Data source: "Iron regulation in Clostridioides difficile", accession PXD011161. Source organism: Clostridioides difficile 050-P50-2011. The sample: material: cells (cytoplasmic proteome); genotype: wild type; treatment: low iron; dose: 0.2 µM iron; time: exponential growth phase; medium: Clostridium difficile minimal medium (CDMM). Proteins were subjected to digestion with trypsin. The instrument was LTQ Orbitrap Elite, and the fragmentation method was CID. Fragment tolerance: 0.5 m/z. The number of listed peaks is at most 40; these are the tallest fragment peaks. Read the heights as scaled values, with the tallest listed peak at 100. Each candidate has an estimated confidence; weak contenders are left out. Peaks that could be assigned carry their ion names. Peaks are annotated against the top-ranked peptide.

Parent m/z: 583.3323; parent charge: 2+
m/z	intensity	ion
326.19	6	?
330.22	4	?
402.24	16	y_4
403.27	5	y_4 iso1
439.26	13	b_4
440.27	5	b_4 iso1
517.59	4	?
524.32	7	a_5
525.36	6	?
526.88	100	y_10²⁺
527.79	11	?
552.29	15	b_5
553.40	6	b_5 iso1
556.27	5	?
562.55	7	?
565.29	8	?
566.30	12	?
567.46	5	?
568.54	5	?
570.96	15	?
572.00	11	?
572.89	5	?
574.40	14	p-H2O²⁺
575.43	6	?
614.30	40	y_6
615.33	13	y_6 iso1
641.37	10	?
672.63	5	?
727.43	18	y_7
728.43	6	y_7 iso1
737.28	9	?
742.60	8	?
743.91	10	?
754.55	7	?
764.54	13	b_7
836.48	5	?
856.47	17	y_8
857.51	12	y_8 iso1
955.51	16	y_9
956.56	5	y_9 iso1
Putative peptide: IPVELPDLGGR
P(correct): 0.99
Modified residues: none
Chemical formula: C52H88N14O16
Mass error: -0.2 ppm
Cleavages seen: 6 of 10
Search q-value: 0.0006
Neutral mass: 1164.650 Da
Stretches of unproven order: P6-D7, L8-R11